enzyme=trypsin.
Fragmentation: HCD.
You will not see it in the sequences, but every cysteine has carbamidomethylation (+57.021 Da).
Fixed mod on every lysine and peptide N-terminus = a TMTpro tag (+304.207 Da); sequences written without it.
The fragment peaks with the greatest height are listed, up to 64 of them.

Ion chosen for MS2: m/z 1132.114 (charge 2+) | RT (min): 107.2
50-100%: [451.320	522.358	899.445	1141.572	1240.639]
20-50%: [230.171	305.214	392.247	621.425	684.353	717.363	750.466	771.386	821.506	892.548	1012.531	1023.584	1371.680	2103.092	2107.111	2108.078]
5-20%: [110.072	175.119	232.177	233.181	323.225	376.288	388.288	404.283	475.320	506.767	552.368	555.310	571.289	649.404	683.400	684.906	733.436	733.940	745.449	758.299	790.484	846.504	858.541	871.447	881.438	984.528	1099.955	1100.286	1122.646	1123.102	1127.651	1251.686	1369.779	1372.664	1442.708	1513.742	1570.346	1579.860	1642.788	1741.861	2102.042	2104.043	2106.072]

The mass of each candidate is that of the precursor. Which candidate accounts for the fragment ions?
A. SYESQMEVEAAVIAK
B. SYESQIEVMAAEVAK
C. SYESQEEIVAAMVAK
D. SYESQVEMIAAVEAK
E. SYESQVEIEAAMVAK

SYESQIEVMAAEVAK (B).

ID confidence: 99%
Peak identities: 451.320 y1+, 522.358 y2+, 621.425 y3+, 750.466 y4+, 821.506 y5+, 892.548 y6+, 1023.584 y7+, 1122.646 y8+, 1251.686 y9+, 1579.860 y12+, 392.247 b1+, 555.310 b2+, 684.353 b3+, 771.386 b4+, 899.445 b5+, 1012.531 b6+, 1141.572 b7+, 1240.639 b8+, 1371.680 b9+, 1442.708 b10+, 1513.742 b11+, 1642.788 b12+, 1741.861 b13+, 733.436 y4-NH3+, 881.438 b5-H2O+, 871.447 a5+, 984.528 a6+, 1123.102 prec-H2O++, 305.214 intact tag